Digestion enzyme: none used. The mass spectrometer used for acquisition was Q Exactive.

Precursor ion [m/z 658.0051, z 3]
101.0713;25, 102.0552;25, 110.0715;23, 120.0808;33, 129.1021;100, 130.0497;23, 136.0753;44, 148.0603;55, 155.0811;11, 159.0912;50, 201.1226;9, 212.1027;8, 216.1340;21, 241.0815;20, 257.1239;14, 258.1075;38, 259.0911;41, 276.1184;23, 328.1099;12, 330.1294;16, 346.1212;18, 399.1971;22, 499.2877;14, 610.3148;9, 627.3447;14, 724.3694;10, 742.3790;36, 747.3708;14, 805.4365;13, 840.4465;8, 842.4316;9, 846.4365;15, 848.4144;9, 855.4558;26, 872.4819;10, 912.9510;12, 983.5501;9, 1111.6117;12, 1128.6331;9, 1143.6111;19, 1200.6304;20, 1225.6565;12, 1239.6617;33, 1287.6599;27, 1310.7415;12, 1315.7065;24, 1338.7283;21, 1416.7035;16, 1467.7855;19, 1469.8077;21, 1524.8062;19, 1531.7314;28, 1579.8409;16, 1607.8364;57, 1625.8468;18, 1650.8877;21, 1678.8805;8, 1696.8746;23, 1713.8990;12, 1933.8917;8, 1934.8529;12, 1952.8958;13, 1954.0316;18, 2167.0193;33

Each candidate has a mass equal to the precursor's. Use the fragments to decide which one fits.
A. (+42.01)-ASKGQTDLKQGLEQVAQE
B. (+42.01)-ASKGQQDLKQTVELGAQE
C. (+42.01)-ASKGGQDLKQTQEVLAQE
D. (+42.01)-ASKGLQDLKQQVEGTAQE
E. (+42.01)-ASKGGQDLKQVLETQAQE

D, that is, (+42.01)-ASKGLQDLKQQVEGTAQE.

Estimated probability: 0.99
Fragment annotation: 101.0713 (imm(Q)), 102.0552 (imm(E)), 130.0497 (y1-H2O), 148.0603 (y1), 258.1075 (y2-H2O), 259.0911 (y2-NH3), 276.1184 (y2), 330.1294 (y3-NH3), 499.2877 (b5), 610.3148 (b6-NH3), 627.3447 (b6), 724.3694 (b7-H2O), 742.3790 (b7), 855.4558 (b8), 983.5501 (b9), 1111.6117 (b10), 1239.6617 (b11), 1310.7415 (a12), 1338.7283 (b12), 1467.7855 (b13), 1524.8062 (b14), 1607.8364 (b15-H2O), 1625.8468 (b15), 1678.8805 (b16-H2O), 1696.8746 (b16)